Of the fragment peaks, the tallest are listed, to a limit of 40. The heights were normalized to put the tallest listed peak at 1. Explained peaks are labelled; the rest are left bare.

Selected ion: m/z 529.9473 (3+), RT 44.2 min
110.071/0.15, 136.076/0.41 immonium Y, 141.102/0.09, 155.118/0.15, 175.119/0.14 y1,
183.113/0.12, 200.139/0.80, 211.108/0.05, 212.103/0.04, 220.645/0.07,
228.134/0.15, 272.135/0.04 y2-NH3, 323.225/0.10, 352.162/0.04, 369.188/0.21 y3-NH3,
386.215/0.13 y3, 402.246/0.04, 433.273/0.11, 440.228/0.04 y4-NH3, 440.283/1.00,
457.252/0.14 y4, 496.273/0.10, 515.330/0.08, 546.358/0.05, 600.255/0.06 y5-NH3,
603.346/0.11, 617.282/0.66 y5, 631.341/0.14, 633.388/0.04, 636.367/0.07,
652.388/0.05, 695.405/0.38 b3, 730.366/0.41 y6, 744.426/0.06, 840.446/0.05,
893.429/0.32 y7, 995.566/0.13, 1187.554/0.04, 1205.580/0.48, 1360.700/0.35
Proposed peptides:
1. [TMTpro]-NIYYLC[Carbamidomethyl]APNR (confidence 0.99)
Modifications: a TMTpro tag on the N-terminus and carbamidomethylation on C6 | Formula: C65[13C]7H111N17[15N]2O19S | Theoretical neutral mass: 1586.8200 Da | Mass error: +0.1 ppm | Intensity explained: 39% | Cleavages seen: 6 of 9 | Taxon: Rattus norvegicus | Neutral mass: 1586.820 Da | Order not shown by the fragments: N1-Y3, P8-N9

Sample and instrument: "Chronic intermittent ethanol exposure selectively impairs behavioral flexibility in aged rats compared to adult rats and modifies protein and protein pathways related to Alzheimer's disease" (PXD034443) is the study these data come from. The material is from Rattus norvegicus. Recorded for this sample: material: hippocampus; time: young adult (8 weeks old at start); tmt mix: ethanol gavage and water gavage rats; fraction: 13. The proteins underwent trypsin digestion. Acquisition was done on Q Exactive HF.